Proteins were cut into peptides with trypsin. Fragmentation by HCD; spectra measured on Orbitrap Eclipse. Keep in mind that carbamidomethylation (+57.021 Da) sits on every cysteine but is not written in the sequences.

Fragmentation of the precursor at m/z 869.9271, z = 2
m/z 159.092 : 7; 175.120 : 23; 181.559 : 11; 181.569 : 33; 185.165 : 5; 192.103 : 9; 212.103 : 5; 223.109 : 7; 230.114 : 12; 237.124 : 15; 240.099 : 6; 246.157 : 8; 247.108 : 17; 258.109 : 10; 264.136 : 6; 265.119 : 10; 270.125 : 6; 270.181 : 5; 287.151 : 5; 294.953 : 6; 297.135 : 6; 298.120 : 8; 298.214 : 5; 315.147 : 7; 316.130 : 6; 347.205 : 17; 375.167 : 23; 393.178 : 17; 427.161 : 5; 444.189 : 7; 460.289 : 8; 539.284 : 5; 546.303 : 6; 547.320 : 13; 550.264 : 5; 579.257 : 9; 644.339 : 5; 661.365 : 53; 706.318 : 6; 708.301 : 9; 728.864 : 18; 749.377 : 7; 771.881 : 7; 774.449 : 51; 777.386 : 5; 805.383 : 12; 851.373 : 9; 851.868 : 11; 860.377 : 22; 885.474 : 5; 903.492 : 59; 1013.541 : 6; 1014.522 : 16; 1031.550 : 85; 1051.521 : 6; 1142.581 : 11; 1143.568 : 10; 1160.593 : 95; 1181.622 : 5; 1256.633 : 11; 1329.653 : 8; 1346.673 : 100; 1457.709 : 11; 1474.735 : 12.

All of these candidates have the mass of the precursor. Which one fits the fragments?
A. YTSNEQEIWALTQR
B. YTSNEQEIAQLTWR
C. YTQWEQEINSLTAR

Pick C, YTQWEQEINSLTAR.

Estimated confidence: 99%
Fragment ions: 159.092 immonium W; 175.120 y1; 212.103 internal TQ-H2O; 230.114 internal TQ; 237.124 a2; 240.099 internal EQ-H2O; 246.157 y2; 247.108 b2-H2O; 258.109 internal EQ; 265.119 b2; 287.151 internal QW-CO; 298.120 internal WE-H2O; 315.147 internal QW; 316.130 internal WE; 347.205 y3; 375.167 b3-H2O; 393.178 b3; 444.189 internal QWE; 460.289 y4; 547.320 y5; 579.257 b4; 644.339 y6-NH3; 661.365 y6; 708.301 b5; 728.864 y12-H2O^2; 774.449 y7; 885.474 y8-H2O; 903.492 y8; 1013.541 y9-H2O; 1014.522 y9-NH3; 1031.550 y9; 1142.581 y10-H2O; 1143.568 y10-NH3; 1160.593 y10; 1329.653 y11-NH3; 1346.673 y11; 1457.709 y12-NH3; 1474.735 y12